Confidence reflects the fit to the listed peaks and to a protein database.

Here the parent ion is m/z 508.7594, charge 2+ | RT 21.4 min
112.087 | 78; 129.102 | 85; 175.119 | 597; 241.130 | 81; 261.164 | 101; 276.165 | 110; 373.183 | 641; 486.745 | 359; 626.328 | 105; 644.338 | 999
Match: TRDPGVSER
Estimated probability: 90%
Other possibilities: n/a
Modified residues: none; Formula: C40H69N15O16; Matched intensity: 79%; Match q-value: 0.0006; Protein: TPR repeat-containing protein PA4667 (PA4667, P42810); Neutral mass: 1015.504 Da; Residues the ladder does not order: T1-D3, P4-V6, S7-E8
Explained peaks: 175.119 y_1 | 644.338 y_6 | 373.183 b_3 | 626.328 b_6 | 241.130 b_2-NH3 | 112.087 imm. R-NH3

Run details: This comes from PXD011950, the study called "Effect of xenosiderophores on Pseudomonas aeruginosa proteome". Sample organism: Pseudomonas aeruginosa PAO1. Recorded for this sample: strain: PAO1; material: cell lysate; medium: iron-starvation medium. Protease used: trypsin. Mass spectrometer used: Q Exactive.